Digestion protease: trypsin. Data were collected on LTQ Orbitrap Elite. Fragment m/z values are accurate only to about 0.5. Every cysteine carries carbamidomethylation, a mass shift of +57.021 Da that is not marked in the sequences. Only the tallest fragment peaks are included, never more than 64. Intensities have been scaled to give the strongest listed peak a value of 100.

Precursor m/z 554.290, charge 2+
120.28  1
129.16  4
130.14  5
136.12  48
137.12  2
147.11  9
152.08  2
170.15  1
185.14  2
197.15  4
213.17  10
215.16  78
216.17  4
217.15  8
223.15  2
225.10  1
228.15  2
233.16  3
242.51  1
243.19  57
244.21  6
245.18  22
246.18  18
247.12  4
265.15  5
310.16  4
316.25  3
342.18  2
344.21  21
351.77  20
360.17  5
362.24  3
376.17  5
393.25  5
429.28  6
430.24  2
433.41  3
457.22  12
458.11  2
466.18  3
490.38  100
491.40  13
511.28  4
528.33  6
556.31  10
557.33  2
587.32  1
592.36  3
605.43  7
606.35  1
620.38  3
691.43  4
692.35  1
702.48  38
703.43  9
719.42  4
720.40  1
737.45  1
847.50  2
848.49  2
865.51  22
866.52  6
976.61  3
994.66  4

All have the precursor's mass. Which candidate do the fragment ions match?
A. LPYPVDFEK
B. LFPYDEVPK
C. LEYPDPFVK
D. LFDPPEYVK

C, which is LEYPDPFVK. How many b and y ions match? 2 for A, 6 for B, 12 for C and 5 for D.

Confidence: almost certain, 99%
Marked peaks:
mz,ion
129.16,y(1)-H2O
130.14,y(1)-NH3
136.12,imm. Y
147.11,y(1)
215.16,a(2)
228.15,y(2)-H2O
243.19,b(2)
351.77,y(6) 2+
393.25,y(3)
433.41,y(7) 2+
490.38,y(4)
491.40,y(4) isotope
587.32,y(5)-H2O
605.43,y(5)
606.35,y(5) isotope
702.48,y(6)
703.43,y(6) isotope
847.50,y(7)-H2O
865.51,y(7)
866.52,y(7) isotope
976.61,y(8)-H2O
994.66,y(8)